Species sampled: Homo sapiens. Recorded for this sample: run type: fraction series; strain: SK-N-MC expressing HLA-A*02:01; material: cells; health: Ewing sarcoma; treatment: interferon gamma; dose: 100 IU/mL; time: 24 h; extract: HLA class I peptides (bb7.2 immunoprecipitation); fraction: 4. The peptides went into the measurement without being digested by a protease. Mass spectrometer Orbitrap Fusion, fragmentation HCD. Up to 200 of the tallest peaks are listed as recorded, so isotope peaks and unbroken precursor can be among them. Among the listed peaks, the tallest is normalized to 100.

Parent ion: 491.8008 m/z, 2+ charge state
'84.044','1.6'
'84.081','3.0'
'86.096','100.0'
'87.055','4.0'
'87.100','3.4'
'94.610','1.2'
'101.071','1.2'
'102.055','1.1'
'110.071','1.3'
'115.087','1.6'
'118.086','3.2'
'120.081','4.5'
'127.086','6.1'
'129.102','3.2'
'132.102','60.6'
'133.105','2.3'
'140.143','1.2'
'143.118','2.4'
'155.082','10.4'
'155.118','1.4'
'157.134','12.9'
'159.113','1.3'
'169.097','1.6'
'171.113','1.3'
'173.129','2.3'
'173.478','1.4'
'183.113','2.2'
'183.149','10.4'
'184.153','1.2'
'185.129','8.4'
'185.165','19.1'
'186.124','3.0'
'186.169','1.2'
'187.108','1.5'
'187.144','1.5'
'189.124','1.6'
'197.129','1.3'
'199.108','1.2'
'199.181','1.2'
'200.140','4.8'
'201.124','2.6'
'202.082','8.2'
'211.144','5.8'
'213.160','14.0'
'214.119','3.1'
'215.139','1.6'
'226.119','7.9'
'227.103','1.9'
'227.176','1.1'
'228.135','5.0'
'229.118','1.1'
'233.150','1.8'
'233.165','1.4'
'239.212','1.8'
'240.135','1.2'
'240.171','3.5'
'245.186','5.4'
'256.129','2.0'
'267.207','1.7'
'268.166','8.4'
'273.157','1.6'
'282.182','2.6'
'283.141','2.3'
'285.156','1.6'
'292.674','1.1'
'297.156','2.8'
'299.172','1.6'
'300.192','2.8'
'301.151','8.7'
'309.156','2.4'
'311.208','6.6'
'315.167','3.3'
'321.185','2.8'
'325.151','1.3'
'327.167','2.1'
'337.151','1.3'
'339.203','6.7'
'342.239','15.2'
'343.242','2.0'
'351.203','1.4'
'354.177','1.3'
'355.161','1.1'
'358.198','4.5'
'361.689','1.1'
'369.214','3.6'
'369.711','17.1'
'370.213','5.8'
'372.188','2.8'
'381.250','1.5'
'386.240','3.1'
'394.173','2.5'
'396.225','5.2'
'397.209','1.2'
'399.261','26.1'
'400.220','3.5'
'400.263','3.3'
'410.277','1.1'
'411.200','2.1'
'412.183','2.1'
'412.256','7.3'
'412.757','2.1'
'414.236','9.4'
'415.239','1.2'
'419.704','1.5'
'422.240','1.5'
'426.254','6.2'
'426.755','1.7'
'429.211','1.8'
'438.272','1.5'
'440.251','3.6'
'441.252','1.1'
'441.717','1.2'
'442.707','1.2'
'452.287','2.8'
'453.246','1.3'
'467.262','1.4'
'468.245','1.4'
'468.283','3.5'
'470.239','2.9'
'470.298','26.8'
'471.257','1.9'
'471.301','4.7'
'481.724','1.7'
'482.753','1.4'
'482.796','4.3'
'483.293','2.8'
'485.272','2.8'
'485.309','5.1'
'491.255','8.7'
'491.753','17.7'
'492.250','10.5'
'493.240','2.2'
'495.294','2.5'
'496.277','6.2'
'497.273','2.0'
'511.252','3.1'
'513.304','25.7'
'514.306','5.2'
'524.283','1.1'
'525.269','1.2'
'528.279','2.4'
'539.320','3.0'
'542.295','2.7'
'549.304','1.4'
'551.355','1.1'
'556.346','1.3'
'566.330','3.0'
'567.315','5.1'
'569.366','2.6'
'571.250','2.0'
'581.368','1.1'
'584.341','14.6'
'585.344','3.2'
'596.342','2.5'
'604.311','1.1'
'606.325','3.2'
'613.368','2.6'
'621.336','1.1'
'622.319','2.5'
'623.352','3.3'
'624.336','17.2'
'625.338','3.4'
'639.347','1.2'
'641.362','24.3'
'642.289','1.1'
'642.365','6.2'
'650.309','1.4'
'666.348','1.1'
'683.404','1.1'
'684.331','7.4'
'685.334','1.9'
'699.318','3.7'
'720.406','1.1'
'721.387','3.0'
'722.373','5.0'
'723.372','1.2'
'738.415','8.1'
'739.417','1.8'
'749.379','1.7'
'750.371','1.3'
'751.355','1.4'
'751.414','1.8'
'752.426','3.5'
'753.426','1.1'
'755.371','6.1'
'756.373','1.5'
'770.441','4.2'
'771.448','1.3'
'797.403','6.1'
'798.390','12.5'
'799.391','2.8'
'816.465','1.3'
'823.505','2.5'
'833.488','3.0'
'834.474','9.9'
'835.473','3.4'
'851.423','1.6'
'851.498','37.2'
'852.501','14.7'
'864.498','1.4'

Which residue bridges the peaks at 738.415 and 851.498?
That is a gap of 113.083, so it matches leucine or isoleucine (L/I) (residue mass 113.084).

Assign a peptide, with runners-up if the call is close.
{"VLSNVAGPLL": "99%"}

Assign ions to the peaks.
mz,ion
86.096,Imm-L/I
87.055,Imm-N
87.100,Imm-L/I 13C
127.086,GP-CO internal
132.102,y1
133.105,y1 13C
143.118,VA-CO internal
155.082,GP internal
171.113,VA internal
173.129,LS-CO internal
183.113,LS-H2O internal
183.149,PL-CO internal
184.153,PL-CO internal 13C
185.165,a2
186.124,NV-CO internal
186.169,a2 13C
201.124,LS internal
202.082,SN internal
211.144,PL internal
213.160,b2
214.119,NV internal
226.119,AGP internal
227.176,y2-H2O
228.135,VAG internal
245.186,y2
268.166,GPL internal
282.182,b3-H2O
283.141,SNV-H2O internal
285.156,NVA internal
297.156,LSN-H2O internal
300.192,b3
301.151,SNV internal
315.167,LSN internal
339.203,AGPL internal
342.239,y3
343.242,y3 13C
372.188,SNVA internal
381.250,y4-H2O
386.240,a4
396.225,b4-H2O
397.209,b4-NH3
399.261,y4
400.263,y4 13C
414.236,b4
415.239,b4 13C
470.298,y5
471.301,y5 13C
482.796,p-H2O 2+
483.293,p-H2O 2+ 13C
485.309,a5
495.294,b5-H2O
496.277,b5-NH3
513.304,b5
514.306,b5 13C
556.346,a6
566.330,b6-H2O
567.315,b6-NH3
569.366,y6
584.341,b6
585.344,b6 13C
613.368,a7
623.352,b7-H2O
624.336,b7-NH3
625.338,b7-NH3 13C
641.362,b7
642.365,b7 13C
683.404,y7
720.406,b8-H2O
721.387,b8-NH3
738.415,b8
739.417,b8 13C
752.426,y8-H2O
753.426,y8-H2O 13C
770.441,y8
771.448,y8 13C
823.505,a9
833.488,b9-H2O
834.474,b9-NH3
835.473,b9-NH3 13C
851.498,b9
852.501,b9 13C